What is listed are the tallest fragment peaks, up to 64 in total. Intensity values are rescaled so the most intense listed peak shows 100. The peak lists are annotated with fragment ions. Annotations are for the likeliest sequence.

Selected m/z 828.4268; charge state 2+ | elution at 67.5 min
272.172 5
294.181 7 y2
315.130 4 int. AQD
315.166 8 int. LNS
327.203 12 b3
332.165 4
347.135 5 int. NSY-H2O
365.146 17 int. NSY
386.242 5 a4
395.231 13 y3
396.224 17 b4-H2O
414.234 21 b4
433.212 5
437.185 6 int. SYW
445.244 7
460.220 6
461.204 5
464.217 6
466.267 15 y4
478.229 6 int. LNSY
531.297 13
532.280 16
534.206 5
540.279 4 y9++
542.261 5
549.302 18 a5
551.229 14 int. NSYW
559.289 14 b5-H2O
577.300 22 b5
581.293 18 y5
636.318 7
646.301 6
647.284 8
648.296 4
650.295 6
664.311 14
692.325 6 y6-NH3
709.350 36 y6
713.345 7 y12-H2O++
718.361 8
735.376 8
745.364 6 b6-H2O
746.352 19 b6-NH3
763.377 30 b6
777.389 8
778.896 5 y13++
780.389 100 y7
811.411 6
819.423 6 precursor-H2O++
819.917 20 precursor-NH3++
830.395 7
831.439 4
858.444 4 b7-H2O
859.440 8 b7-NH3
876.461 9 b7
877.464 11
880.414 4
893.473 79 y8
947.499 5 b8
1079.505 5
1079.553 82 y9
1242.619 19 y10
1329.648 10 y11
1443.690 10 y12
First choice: VLNSYWIAQDATFK
Posterior probability: 99%
Mods: none | Formula: C78H114N18O22 | Calculated mass: 1654.8355 Da | Mass error: +2.1 ppm | Matched intensity: 79% | Precursor neutral mass: 1654.839 Da

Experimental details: The material is from Adineta vaga. The sample: material: whole animal soluble protein extract. Proteins were subjected to digestion with trypsin. Run on timsTOF Pro.